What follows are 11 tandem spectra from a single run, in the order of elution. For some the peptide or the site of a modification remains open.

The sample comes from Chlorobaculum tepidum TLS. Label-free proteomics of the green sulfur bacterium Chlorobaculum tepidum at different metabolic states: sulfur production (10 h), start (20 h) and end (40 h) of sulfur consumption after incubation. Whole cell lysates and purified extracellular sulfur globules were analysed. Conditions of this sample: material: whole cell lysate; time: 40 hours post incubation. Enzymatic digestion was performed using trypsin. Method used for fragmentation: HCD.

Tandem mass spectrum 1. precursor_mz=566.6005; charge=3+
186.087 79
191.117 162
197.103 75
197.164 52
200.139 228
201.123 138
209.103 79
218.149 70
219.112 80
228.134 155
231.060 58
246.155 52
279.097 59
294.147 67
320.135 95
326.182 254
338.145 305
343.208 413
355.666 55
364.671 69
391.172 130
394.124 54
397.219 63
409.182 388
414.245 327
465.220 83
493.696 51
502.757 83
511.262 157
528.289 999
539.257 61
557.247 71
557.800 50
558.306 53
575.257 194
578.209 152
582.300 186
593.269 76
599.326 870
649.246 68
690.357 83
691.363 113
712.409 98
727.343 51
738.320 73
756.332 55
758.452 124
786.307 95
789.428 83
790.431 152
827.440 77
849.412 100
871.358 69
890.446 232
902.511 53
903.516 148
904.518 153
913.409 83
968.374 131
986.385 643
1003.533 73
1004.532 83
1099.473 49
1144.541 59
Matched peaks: y2 +AR (246.155) | y3 +P (343.208) | y4 +A (414.245) | y5 +N (528.289) | y6 +A (599.326) | y7 +L (712.409) | y8 +D (827.440) | b3 +EAH (338.145) | b4 +A (409.182) | b6 +PS (593.269) | b7 +Y (756.332) | b8 +D (871.358) | b9 +D (986.385) | b9^2 (493.696) | b10 +L (1099.473) | y3-17 (326.182) | y4-17 (397.219) | y5-17 (511.262) | y6-17 (582.300) | b3-18 (320.135) | b4-18 (391.172) | b6-18 (575.257) | b7-18 (738.320) | b9-18 (968.374) | int. AN (186.087) | int. AH (209.103) | int. DD (231.060) | int. YD (279.097) | int. YDD (394.124) | int. PSYDD (578.209)
Leading candidate: EAHAPSYDDLANAPAR
P(correct): 99%

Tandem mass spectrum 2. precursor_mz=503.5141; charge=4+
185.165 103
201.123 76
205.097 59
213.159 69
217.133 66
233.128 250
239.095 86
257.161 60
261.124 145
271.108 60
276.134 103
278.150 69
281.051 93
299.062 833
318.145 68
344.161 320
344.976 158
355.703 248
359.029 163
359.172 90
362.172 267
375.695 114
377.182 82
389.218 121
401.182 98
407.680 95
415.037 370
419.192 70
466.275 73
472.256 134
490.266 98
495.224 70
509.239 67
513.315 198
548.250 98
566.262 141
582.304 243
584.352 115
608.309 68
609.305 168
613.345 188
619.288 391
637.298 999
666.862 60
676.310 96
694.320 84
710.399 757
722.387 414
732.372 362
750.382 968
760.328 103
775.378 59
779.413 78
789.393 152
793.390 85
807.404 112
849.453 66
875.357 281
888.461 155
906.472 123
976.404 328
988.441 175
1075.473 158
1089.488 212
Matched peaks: y3 +YRK (466.275) | y4 +F (613.345) | y5 +P (710.399) | y5^2 (355.703) | b2 +VT (201.123) | b9 (1075.473) | y9-17^2 (582.304)
Leading candidate: VTDIMRDEDLLPFYRK
P(correct): 90%

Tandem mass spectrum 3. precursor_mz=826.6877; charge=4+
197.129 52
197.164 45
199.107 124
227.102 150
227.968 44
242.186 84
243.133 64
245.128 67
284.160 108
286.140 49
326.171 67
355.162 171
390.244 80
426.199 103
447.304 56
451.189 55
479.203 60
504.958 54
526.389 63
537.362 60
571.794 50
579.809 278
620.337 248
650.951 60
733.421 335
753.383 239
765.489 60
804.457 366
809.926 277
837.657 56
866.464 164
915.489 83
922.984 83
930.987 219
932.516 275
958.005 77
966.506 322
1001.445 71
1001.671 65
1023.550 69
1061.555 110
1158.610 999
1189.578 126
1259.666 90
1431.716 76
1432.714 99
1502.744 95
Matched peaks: y3 +SKR (390.244) | y5 +TE (620.337) | y6 +I (733.421) | y7 +A (804.457) | y8 +Q (932.516) | y9 +E (1061.555) | y10 +P (1158.610) | y10^2 (579.809) | y11 +T (1259.666) | b14^2 (753.383) | b15^2 +L (809.926) | b16^2 +L (866.464) | b17^2 +E (930.987) | b18^2 +A (966.506) | y8-17 (915.489) | b3-18 (284.160) | int. TP (199.107) | int. PE (227.102) | int. IK (242.186) | int. EL (243.133) | int. PEV (326.171) | int. PEQ (355.162) | int. PEQA (426.199)
Leading candidate: TSIKPEVVVGNHDELLEALTPEQAITESKR
P(correct): 90%

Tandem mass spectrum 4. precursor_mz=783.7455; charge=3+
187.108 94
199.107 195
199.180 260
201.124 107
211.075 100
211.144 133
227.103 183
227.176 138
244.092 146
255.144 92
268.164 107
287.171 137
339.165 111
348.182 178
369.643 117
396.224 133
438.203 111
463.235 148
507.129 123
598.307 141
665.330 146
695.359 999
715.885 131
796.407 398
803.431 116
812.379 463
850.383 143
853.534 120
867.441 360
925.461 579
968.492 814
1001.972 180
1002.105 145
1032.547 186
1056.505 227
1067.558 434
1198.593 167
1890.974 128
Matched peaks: y5 (598.307) | y6 +P (695.359) | y6^2 (348.182) | y7 +T (796.407) | y8 +A (867.441) | y9 +T (968.492) | y10 +V (1067.558) | y11 +M (1198.593) | b2 +LL (227.176) | a2 (199.180) | int. TP (199.107) | int. VT (201.124) | int. LP (211.144) | int. QD (244.092) | int. LPG (268.164) | int. PGIQ (396.224)
Leading candidate: LLPGIQDATELMVTATPQSHAR
P(correct): 90%

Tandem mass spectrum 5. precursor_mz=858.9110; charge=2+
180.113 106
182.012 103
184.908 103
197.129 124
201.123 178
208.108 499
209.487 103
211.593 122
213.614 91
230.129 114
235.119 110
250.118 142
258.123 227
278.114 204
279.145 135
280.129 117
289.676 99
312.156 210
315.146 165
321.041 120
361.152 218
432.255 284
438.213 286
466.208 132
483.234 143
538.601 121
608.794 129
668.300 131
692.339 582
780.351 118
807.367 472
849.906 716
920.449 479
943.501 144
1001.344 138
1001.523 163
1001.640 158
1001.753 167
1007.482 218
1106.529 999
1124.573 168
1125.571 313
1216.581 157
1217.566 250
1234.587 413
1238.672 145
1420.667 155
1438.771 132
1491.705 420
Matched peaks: y4 (432.255) | y6 +ME (692.339) | y7 +D (807.367) | y8 +L (920.449) | y9 +W (1106.529) | y10 +Q (1234.587) | y11 +W (1420.667) | y12 +A (1491.705) | b4 (483.234) | y10-18 (1216.581) | y10-17 (1217.566) | y10-18^2 (608.794) | b2-18 (208.108) | b3-18 (279.145) | b3-17 (280.129) | b4-17 (466.208) | b6-17 (780.351) | b8-18 (1007.482) | prec-18^2 (849.906) | int. AW-28 (230.129) | int. AW (258.123) | int. WQ (315.146)
Leading candidate: QPAWQWLDMESAVR
P(correct): 99%

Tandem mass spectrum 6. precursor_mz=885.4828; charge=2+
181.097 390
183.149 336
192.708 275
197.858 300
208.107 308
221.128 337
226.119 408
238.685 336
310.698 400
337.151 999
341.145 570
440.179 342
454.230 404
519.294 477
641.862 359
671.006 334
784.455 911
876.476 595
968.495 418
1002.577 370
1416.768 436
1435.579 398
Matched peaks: y7 (784.455) | y12 (1416.768) | b2 +QP (226.119) | b2-18 (208.107) | b3-17 (337.151) | b8-18 (968.495) | prec-18^2 (876.476) | int. PEN (341.145) | int. PENL (454.230)
Leading candidate: QPQPLQFFPENLLAK
P(correct): 60%

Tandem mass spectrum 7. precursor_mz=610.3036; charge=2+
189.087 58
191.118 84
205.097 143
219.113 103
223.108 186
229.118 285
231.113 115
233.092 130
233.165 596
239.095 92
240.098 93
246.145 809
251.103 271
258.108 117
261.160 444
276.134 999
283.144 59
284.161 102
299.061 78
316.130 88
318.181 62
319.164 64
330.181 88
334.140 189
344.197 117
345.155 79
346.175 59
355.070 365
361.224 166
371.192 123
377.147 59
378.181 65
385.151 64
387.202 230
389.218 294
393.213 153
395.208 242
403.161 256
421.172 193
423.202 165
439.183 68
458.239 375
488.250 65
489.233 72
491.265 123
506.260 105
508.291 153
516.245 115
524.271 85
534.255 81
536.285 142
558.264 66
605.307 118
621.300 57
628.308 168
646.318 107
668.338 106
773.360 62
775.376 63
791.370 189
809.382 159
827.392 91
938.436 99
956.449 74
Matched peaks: y2 +LN (246.145) | y3 +F (393.213) | y6 +FGA (668.338) | b2 +YS (251.103) | b4 +TS (439.183) | b8 (827.392) | y2-17 (229.118) | b2-18 (233.092) | b3-18 (334.140) | b4-18 (421.172) | b5-18 (534.255) | b8-18 (809.382) | b9-18 (956.449) | a2 (223.108) | int. FGA (276.134) | int. IFG (318.181) | int. IFGA (389.218) | int. FGAF (423.202)
Leading candidate: YSTSIFGAFLN
P(correct): 99%

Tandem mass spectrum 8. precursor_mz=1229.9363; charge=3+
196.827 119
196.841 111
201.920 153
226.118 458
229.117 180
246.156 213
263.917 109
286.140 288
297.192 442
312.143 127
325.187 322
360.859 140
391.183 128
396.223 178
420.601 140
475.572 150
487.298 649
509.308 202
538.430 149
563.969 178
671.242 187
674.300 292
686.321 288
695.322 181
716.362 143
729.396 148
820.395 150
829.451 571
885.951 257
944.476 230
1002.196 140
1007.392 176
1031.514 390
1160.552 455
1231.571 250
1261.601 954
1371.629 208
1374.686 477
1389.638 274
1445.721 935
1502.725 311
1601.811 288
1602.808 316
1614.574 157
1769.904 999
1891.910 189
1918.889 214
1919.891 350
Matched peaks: y2 +AR (246.156) | y4 +QL (487.298) | y6 +ND (716.362) | y7 +I (829.451) | y8 +D (944.476) | y9 +S (1031.514) | y10 +E (1160.552) | y11 +T (1261.601) | y12 +L (1374.686) | y13 +A (1445.721) | y17 (1769.904) | b12 (1231.571) | b14 +SA (1389.638) | b14^2 (695.322) | b15 +I (1502.725) | b19 (1918.889) | b14-18 (1371.629) | b14-18^2 (686.321) | int. GPA (226.118) | int. VE (229.117) | int. VEG (286.140) | int. PAGV (325.187) | int. PAGVA (396.223) | int. PAGVAL (509.308) | b19 M+1 (1919.891)
Leading candidate: YFTAGESHGPALSAIVEGMPAGVALTESDINDQLAR
P(correct): 90%

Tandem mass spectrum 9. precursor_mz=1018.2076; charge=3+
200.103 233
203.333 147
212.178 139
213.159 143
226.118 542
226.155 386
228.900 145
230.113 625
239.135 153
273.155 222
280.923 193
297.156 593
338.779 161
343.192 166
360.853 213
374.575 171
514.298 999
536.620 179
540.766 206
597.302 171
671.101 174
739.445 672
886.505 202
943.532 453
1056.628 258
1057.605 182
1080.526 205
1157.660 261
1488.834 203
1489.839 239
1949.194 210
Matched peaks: y5 (514.298) | y7 +PK (739.445) | y8 +F (886.505) | y9 +G (943.532) | y10 +L (1056.628) | y11 +T (1157.660) | y14 +ALM[Oxidation] (1488.834) | b3 +TAG (230.113) | b7 (597.302) | int. QA (200.103) | int. PQ (226.118) | int. PK (226.155) | int. APQ (297.156) | y14 M+1 (1489.839)
Leading candidate: TAGAPQALQLNEDALAALM[Oxidation]TLGFPKPAAQK
P(correct): 90%

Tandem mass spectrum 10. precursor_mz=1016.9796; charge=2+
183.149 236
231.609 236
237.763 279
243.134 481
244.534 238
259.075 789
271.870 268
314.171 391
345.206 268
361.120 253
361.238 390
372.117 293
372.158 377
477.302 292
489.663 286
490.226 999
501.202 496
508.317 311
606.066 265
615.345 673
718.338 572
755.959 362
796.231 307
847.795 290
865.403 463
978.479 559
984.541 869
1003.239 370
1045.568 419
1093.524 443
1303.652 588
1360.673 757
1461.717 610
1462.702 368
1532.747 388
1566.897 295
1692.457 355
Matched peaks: y4 (490.226) | y6 +LD (718.338) | y7 +F (865.403) | y8 +L (978.479) | y9 +D (1093.524) | y11 +PI (1303.652) | y12 +G (1360.673) | y13 +T (1461.717) | y14 +A (1532.747) | b2 +[Gln->pyro-Glu]-QM[Oxidation] (259.075) | b3 +L (372.158) | b4 +E (501.202) | int. LE (243.134) | int. LEA (314.171)
Leading candidate: [Gln->pyro-Glu]-QM[Oxidation]LEATGPIDLFLDGEER
P(correct): 99%

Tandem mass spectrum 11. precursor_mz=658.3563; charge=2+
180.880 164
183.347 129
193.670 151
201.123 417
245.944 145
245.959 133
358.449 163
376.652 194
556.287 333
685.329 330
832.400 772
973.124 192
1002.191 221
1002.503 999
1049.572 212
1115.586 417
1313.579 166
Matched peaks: y4 (556.287) | y5 +E (685.329) | y6 +F (832.400) | y8 +GL (1002.503) | y9 +L (1115.586) | b2 +SL (201.123)
Leading candidate: SLLGLFEAYFR
P(correct): 99%